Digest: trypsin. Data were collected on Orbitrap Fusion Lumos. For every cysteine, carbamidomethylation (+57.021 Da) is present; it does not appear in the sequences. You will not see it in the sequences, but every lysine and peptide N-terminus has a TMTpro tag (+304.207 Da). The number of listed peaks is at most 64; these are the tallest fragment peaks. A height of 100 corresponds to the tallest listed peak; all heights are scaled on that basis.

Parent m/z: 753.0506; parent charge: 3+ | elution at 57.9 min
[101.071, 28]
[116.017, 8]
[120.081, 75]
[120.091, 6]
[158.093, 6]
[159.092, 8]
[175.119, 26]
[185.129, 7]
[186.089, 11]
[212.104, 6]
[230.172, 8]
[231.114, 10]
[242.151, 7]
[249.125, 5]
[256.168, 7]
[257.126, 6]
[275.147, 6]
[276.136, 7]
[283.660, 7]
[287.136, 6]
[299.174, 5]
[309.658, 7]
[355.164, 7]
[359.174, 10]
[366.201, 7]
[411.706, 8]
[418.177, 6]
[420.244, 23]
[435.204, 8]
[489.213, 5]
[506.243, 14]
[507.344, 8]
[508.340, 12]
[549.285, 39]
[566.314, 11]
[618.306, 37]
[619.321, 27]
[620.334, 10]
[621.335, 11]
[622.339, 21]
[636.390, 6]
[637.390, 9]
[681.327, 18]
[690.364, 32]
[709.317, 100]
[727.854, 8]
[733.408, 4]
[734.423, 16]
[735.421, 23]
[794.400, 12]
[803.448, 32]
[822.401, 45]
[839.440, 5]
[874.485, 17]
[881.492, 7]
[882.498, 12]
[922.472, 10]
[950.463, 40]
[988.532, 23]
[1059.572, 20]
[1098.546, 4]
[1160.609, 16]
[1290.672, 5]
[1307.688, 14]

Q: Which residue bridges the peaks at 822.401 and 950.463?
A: A residue mass of 128.059, that of glutamine (Q), matches the observed gap of 128.062.

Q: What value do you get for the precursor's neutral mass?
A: 2256.130 Da, i.e. (m/z − 1.00728) × 3.

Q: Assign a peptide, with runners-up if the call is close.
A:
1. DECLQFTANALALAMER, near certain

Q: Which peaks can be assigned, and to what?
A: 175.119 -> y1 | 435.204 -> y3 | 506.243 -> y4 | 619.321 -> y5 | 690.364 -> y6 | 803.448 -> y7 | 874.485 -> y8 | 988.532 -> y9 | 1059.572 -> y10 | 1160.609 -> y11 | 1307.688 -> y12 | 420.244 -> b1 | 549.285 -> b2 | 709.317 -> b3 | 822.401 -> b4 | 950.463 -> b5 | 158.093 -> y1-NH3 | 287.136 -> y2-NH3 | 418.177 -> y3-NH3 | 489.213 -> y4-NH3 | 1290.672 -> y12-NH3 | 681.327 -> a3 | 922.472 -> a5 | 185.129 -> int(AL) | 186.089 -> int(AN) | 231.114 -> int(FT-H2O) | 242.151 -> int(LQ) | 249.125 -> int(FT) | 256.168 -> int(ALA) | 257.126 -> int(ANA) | 276.136 -> int(QF) | 299.174 -> int(NAL) | 101.071 -> imm Q | 120.081 -> imm F

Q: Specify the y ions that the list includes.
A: y1, y3, y4, y5, y6, y7, y8, y9, y10, y11 and y12.

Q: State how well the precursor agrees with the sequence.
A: Theory gives m/z 753.0474; the error is then +4.3 ppm.